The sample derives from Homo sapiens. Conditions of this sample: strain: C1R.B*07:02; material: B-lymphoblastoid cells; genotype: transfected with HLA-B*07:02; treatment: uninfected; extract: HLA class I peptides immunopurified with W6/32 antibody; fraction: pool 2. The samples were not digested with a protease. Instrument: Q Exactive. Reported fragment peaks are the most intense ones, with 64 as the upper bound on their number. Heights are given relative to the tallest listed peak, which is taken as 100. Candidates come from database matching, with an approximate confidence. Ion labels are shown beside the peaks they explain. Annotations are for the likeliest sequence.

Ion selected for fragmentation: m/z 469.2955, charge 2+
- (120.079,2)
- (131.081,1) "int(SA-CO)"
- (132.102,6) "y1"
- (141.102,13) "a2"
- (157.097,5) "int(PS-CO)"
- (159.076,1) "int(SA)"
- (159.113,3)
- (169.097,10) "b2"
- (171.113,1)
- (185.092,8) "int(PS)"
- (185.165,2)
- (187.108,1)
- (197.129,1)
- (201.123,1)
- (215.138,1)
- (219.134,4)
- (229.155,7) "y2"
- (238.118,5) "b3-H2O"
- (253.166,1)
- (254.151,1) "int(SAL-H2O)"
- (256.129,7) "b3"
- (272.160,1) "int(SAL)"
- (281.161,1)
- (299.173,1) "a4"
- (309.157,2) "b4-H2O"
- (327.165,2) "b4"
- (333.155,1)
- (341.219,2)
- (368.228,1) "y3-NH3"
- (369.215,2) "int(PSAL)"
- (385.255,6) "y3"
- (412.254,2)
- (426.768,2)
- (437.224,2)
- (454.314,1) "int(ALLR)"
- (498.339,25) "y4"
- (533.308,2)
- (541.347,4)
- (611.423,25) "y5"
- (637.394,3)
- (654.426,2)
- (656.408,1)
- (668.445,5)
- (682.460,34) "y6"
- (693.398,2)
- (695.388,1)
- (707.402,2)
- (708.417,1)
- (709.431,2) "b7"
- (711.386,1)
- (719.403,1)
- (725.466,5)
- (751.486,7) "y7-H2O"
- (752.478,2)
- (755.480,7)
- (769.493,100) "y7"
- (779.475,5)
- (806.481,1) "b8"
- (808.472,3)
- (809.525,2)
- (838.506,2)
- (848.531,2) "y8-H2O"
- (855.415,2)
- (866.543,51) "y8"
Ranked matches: {"APSALLRPL": "99%"}
Modifications: none
Elemental formula: C43H76N12O11
Error: +0.8 ppm
Share of listed intensity explained: 80%
Backbone bonds with an ion: 8 of 8
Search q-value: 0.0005
Protein: NADH dehydrogenase [ubiquinone] 1 subunit C1, mitochondrial (NDUFC1, O43677)
Organism: Homo sapiens
Observed mass: 936.576 Da